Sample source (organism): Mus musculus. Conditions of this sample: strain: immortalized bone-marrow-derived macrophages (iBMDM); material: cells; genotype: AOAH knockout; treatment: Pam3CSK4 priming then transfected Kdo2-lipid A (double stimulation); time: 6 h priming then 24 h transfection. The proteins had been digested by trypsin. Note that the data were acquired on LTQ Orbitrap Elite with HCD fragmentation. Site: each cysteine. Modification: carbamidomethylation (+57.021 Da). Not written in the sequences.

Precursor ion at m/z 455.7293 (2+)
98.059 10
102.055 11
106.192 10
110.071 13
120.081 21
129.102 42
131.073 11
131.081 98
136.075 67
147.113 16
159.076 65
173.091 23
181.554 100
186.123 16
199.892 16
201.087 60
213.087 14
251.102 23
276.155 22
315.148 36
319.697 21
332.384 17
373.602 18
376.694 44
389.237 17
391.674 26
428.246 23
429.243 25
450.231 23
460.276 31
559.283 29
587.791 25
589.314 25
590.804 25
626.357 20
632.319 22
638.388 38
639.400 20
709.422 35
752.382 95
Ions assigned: y1 (147.113) | y2 (276.155) | y3 (389.237) | y4 (460.276) | y5 (589.314) | y6 (752.382) | y6^2+ (376.694) | b2 (159.076) | y1-H2O (129.102) | a2 (131.081) | imm(E) (102.055) | imm(Y) (136.075)
Putative peptide: SAYEALEK [0.99]
Mods: none
Elemental formula: C40H63N9O15
Calculated monoisotopic mass: 909.4444 Da
Cleavages seen: 6 of 7
Source protein: Mitochondrial import receptor subunit TOM34 (Tomm34, Q9CYG7)
Position in protein: 93-100
Species: Mus musculus
Cleavage: one end was not made by the enzyme
Order not shown by the fragments: S1-A2